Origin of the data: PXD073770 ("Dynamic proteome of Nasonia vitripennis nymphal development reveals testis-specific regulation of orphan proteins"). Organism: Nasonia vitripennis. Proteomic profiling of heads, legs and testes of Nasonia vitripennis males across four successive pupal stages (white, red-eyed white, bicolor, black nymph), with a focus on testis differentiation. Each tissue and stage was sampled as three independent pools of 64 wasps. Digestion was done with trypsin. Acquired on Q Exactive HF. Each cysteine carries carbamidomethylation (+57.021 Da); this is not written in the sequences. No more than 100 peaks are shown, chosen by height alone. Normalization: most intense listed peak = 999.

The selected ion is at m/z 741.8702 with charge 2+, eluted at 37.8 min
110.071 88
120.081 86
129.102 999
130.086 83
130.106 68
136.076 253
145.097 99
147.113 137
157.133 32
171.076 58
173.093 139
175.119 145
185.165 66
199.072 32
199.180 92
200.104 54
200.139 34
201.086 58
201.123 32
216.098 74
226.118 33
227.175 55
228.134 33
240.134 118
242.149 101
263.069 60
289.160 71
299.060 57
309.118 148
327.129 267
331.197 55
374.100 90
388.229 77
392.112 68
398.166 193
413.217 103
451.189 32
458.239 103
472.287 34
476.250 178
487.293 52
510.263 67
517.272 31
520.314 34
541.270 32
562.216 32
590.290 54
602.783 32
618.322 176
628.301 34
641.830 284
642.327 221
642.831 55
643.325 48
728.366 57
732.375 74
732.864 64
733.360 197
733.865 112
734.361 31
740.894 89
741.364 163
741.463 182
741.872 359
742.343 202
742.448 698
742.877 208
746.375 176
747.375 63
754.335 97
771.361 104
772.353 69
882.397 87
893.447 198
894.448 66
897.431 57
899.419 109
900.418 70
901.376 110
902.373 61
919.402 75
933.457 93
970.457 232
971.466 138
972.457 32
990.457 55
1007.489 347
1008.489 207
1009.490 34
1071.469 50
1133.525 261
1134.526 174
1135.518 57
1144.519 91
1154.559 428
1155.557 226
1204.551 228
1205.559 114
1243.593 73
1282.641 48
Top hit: AEKFNFQTEVNR (99%)
Elemental formula: C65H99N19O21; Backbone bonds with an ion: 10 of 11; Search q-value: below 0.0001; From protein: Heat shock protein 83 (100114164, A0A7M7G1R4); Residues: 74-85; Species: Nasonia vitripennis; Neutral mass: 1481.726 Da
Labelled peaks:
120.081,imm(F)
173.093,a2
175.119,y1
201.086,b2
289.160,y2
388.229,y3
458.239,b4-H2O
476.250,b4
517.272,y4
590.290,b5
618.322,y5
641.830,y10 2+
642.327,y10 2+ isotope
642.831,y10 2+ 2nd isotope
728.366,y6-H2O
732.864,precursor-H2O 2+
733.360,precursor-NH3 2+
733.865,precursor-NH3 2+ isotope
734.361,precursor-NH3 2+ 2nd isotope
741.872,precursor 2+
746.375,y6
747.375,y6 isotope
893.447,y7
894.448,y7 isotope
990.457,y8-NH3
1007.489,y8
1008.489,y8 isotope
1009.490,y8 2nd isotope
1154.559,y9
1155.557,y9 isotope
1282.641,y10
Another precursor seems to contribute: QSQAIEDM[Oxidation]VAYAQETQHEK, 3+, precursor 741.34. Ions: y1 147.113, b2 216.098, y4 541.270, y6 771.361, y7 899.419, y8 970.457, y9 1133.525, y10 1204.551